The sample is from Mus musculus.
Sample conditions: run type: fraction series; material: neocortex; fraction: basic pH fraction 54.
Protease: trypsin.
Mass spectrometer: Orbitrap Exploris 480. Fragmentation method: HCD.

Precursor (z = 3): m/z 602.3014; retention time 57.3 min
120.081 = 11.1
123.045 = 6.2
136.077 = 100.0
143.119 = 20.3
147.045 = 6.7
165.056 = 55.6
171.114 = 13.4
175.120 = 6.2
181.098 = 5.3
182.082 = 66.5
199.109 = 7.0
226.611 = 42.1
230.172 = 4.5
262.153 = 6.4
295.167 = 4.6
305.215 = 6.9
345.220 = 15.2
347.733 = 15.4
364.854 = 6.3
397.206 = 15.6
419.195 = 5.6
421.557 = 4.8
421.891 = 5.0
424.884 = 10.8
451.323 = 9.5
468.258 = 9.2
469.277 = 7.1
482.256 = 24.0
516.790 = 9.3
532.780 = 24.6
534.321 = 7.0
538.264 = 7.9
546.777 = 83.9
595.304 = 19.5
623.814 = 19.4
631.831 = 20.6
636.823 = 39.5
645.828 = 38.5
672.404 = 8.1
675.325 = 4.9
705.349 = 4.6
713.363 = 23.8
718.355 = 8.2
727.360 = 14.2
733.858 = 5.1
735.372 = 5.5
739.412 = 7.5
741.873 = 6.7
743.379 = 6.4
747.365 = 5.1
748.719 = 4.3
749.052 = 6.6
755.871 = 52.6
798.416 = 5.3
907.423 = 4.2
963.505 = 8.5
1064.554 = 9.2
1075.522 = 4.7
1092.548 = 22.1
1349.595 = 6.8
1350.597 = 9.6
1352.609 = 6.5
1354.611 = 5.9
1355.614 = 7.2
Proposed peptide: (+304.21)-YRDSHEPTYGIY - 99%
Intensity explained: 59%
Bond coverage: 8 of 11
Species: Mus musculus
Precursor neutral mass: 1803.882 Da
Peak assignments:
imm. Y	136.077
internal-GI-28	143.119
internal-GI	171.114
internal-PT-18	181.098
y1	182.082
internal-PT	199.109
y2	295.167
cleaved tag	305.215
internal-PTYG	419.195
b5(2+)	482.256
b6-17(2+)	538.264
b6(2+)	546.777
b7(2+)	595.304
b8-18(2+)	636.823
b8(2+)	645.828
y6	713.363
b9-18(2+)	718.355
b9(2+)	727.360
b3	739.412
b10-17(2+)	747.365
b10(2+)	755.871
b5	963.505
a6	1064.554
b6-17	1075.522
b6	1092.548